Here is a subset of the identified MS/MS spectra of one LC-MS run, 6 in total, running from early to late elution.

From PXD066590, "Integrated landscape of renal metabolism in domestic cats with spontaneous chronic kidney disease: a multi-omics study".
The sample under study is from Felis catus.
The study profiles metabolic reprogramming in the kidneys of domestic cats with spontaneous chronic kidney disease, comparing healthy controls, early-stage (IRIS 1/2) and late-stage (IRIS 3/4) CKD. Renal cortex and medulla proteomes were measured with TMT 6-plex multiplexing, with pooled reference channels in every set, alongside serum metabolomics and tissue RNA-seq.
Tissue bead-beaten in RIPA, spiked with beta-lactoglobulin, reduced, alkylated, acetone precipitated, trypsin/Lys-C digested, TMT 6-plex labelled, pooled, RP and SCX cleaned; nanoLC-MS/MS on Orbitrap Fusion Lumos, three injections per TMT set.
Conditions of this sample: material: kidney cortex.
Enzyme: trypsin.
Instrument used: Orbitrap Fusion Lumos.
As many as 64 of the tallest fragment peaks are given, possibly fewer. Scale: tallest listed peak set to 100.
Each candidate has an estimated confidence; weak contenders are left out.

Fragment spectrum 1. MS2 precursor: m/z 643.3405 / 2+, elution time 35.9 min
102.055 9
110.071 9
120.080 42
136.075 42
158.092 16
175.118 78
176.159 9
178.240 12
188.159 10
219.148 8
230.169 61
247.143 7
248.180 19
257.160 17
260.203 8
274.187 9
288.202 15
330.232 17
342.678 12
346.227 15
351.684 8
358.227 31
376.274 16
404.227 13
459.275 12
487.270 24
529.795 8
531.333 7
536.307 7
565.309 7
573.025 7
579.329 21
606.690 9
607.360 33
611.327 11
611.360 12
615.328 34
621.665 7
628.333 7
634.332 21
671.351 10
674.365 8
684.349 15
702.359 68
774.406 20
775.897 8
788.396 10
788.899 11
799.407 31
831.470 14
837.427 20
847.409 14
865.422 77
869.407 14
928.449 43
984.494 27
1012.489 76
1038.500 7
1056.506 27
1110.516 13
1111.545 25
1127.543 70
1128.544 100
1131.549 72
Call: (tmt)-QEQSYFVR
Probability: 99%
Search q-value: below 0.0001 | Organism: Felis catus | Neutral mass: 1284.666 Da | Order not fixed by the main ion series: none
Peaks accounted for:
mz,ion
102.055,Imm-E
120.080,Imm-F
136.075,Imm-Y
158.092,y1-NH3
175.118,y1
219.148,int FV-CO
230.169,intact tag
247.143,int FV
257.160,y2-NH3
274.187,y2
330.232,a1
358.227,b1
404.227,y3-NH3
459.275,a2
487.270,b2
615.328,b3
634.332,precursor-H2O^2
671.351,y5
674.365,a4
684.349,b4-H2O
702.359,b4
799.407,y6
837.427,a5
847.409,b5-H2O
865.422,b5
928.449,y7
984.494,a6
1012.489,b6

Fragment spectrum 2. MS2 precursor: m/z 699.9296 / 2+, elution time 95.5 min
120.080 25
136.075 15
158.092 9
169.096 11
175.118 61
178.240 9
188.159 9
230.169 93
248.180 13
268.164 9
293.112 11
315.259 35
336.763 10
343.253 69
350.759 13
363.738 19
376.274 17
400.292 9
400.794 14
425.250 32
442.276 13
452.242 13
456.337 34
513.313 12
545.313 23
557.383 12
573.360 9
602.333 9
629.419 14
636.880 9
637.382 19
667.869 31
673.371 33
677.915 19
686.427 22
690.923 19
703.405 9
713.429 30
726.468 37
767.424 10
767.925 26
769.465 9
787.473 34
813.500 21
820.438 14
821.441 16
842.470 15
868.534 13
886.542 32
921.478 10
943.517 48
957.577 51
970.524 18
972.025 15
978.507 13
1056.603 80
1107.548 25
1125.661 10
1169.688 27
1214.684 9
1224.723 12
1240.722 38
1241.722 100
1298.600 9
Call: (tmt)-LLTETVAPAVR
Probability: 99%
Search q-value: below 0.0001 | Organism: Felis catus | Neutral mass: 1397.845 Da | Order not fixed by the main ion series: P8-A9
Peaks accounted for:
mz,ion
158.092,y1-NH3
169.096,int AP
175.118,y1
230.169,intact tag
268.164,int VAP
315.259,a1
343.253,b1
425.250,y4-NH3
442.276,y4
456.337,b2
513.313,y5
557.383,b3
686.427,b4
690.923,precursor-H2O^2
713.429,y7
769.465,b5-H2O
787.473,b5
842.470,y8
868.534,b6-H2O
886.542,b6
943.517,y9
957.577,b7
1056.603,y10
1125.661,b9

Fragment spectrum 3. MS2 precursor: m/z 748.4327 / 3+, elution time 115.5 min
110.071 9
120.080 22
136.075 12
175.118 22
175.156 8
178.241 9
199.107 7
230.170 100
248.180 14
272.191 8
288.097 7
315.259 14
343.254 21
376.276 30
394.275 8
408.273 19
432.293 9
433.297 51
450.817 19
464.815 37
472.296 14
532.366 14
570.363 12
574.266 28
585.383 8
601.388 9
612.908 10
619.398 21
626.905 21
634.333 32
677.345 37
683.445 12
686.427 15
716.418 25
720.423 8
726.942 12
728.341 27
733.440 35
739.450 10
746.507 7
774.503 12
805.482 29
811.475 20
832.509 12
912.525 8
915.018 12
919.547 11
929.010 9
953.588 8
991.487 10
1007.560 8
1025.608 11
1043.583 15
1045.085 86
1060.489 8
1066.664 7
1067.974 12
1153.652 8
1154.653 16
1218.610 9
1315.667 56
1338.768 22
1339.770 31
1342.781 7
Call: (tmt)-VEK(tmt)IPGGIIEDSC(cam)VLR
Probability: 99%
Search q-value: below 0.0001 | Organism: Felis catus | Neutral mass: 2242.276 Da | Order not fixed by the main ion series: V1-K3, E10-D11, S12-C13, V14-L15
Peaks accounted for:
mz,ion
175.118,y1
230.170,intact tag
408.273,b3^2
464.815,b4^2
570.363,b7^2
626.905,b8^2
634.333,y5
683.445,b9^2
739.450,b10-NH3^2
805.482,b11^2
929.010,b13^2
991.487,y8
1218.610,y11
1315.667,y12

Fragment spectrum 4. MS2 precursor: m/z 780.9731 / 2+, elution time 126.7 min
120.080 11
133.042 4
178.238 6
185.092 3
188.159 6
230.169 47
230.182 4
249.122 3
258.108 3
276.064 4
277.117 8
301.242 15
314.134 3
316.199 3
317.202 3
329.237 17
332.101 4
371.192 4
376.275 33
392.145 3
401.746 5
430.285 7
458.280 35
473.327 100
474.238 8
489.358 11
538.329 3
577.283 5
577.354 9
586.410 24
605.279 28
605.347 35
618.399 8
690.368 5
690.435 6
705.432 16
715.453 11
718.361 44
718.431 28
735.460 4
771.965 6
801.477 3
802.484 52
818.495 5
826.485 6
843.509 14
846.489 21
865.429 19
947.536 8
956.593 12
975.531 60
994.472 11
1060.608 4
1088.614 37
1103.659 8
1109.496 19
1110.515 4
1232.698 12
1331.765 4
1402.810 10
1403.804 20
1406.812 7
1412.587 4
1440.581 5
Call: (tmt)-VEFIQELPK(tmt)
Probability: 99%
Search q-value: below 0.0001 | Organism: Felis catus | Neutral mass: 1559.932 Da | Order not fixed by the main ion series: none
Peaks accounted for:
mz,ion
120.080,Imm-F
230.169,intact tag
249.122,int EF-CO
258.108,int QE
277.117,int EF
301.242,a1
329.237,b1
371.192,int IQE
376.275,y1
430.285,a2
458.280,b2
473.327,y2
577.354,a3
586.410,y3
605.347,b3
690.435,a4
715.453,y4
718.431,b4
771.965,precursor-H2O^2
818.495,a5
826.485,y5-NH3
843.509,y5
846.489,b5
947.536,a6
956.593,y6
975.531,b6
1088.614,b7
1103.659,y7
1232.698,y8

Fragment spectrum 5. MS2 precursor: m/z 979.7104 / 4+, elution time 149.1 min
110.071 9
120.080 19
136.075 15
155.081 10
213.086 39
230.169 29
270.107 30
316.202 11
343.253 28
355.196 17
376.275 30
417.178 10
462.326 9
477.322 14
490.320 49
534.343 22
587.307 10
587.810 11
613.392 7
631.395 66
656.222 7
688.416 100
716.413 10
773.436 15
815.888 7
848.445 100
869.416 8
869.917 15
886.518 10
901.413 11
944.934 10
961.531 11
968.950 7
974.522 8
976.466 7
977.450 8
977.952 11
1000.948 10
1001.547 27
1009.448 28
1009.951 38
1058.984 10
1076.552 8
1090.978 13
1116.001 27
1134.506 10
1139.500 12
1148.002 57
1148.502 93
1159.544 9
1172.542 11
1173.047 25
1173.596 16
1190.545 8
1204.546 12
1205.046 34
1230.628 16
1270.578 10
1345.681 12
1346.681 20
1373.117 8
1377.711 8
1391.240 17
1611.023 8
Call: (tmt)-LFPEGLDQTDM(ox)HGDSEYNIMFGPDIC(cam)GPGTK(tmt)
Probability: 99%
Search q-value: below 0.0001 | Organism: Felis catus | Neutral mass: 3914.812 Da | Order not fixed by the main ion series: P3-E4, Q8-D10, M11-D14
Peaks accounted for:
mz,ion
110.071,Imm-H
120.080,Imm-F
136.075,Imm-Y
155.081,int GP
213.086,int PD
230.169,intact tag
270.107,int GPD
316.202,y4^2
343.253,b1
376.275,y1
417.178,int FGPD
462.326,a2
477.322,y2
490.320,b2
534.343,y3
587.307,y9^2
587.810,y9^2 iso1
631.395,y4
688.416,y5
716.413,b4
773.436,b5
848.445,y6
886.518,b6
901.413,b14^2
944.934,b15^2
961.531,y7
1001.547,b7
1009.448,b16^2
1009.951,b16^2 iso1
1076.552,y8
1090.978,b17^2
1139.500,b18-NH3^2
1148.002,b18^2
1148.502,b18^2 iso1
1204.546,b19^2
1230.628,y10
1345.681,b10
1377.711,y11

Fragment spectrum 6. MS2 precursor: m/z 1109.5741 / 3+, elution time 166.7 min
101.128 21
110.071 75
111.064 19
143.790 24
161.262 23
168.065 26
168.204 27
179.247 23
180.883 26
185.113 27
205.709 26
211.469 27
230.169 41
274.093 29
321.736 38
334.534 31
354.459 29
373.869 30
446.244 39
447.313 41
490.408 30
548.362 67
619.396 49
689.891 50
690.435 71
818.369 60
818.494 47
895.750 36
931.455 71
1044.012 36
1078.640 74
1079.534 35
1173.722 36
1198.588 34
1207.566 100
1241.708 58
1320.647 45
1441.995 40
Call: (tmt)-SEEENLFEIITADEVHYFLQAATAK(tmt)
Probability: 99%
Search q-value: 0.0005 | Organism: Felis catus | Neutral mass: 3325.700 Da | Order not fixed by the main ion series: S1-E2, E3-N5, F7-E8, I10-V15, A24-K25
Peaks accounted for:
mz,ion
110.071,Imm-H
230.169,intact tag
446.244,b2
447.313,y2
548.362,y3
619.396,y4
689.891,y10^2
690.435,y5
818.369,b5
818.494,y6
931.455,b6
1078.640,y8
1198.588,b18^2
1207.566,b8
1241.708,y9
1320.647,b9